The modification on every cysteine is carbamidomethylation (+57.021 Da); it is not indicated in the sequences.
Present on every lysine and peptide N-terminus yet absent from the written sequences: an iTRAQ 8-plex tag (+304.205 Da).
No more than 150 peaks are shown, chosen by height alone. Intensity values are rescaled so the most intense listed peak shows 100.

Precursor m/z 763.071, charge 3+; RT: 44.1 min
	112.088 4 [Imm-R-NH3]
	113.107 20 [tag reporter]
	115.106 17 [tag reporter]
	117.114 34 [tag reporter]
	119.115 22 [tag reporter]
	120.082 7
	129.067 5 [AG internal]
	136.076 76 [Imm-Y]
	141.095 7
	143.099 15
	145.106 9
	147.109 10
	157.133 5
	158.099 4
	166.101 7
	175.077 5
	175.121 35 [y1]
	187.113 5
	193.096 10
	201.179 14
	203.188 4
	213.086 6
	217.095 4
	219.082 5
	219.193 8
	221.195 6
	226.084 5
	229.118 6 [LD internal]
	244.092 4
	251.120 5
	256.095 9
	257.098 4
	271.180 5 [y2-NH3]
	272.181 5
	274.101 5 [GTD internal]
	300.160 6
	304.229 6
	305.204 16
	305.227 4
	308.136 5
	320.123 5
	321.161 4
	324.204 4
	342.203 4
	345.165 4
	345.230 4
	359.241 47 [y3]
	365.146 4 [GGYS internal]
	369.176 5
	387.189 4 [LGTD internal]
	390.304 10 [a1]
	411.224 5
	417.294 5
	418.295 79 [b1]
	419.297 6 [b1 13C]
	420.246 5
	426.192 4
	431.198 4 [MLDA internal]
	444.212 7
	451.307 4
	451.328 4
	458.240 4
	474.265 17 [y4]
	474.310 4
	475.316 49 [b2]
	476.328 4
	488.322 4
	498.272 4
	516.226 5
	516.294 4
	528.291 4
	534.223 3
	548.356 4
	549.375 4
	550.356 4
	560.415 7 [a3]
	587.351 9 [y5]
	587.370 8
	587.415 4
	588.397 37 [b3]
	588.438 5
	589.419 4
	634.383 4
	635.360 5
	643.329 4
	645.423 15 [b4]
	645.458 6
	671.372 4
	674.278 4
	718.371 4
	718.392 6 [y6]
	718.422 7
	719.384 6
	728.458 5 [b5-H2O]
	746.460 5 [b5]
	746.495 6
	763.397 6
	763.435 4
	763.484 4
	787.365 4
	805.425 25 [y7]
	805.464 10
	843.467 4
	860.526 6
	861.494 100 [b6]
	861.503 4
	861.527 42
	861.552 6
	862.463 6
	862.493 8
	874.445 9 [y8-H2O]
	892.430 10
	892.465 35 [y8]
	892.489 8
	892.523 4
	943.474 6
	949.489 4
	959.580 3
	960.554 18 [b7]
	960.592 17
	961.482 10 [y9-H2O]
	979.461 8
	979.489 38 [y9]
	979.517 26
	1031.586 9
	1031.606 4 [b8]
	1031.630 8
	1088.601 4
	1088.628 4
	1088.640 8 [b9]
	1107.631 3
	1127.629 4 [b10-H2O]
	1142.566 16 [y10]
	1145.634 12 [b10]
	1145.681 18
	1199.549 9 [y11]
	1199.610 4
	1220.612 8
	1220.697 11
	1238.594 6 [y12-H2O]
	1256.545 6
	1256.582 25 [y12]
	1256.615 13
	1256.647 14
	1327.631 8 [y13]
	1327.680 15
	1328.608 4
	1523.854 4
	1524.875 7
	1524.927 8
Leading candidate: IGLGTDVAGGYSSSMLDAIR (prob. 99%)
Modifications: only the fixed ones
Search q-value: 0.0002
Source protein: Guanine deaminase (GDA, A0ABI7ZYE9)
Residues: 325-344
Residues the ladder does not order: A18-I19

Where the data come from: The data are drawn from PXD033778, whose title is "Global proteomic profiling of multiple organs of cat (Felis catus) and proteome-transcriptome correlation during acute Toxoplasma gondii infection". This one is from Felis catus. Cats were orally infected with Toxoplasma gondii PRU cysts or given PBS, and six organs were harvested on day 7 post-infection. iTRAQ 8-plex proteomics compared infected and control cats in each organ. Digest: trypsin. Note that the instrument was TripleTOF 5600.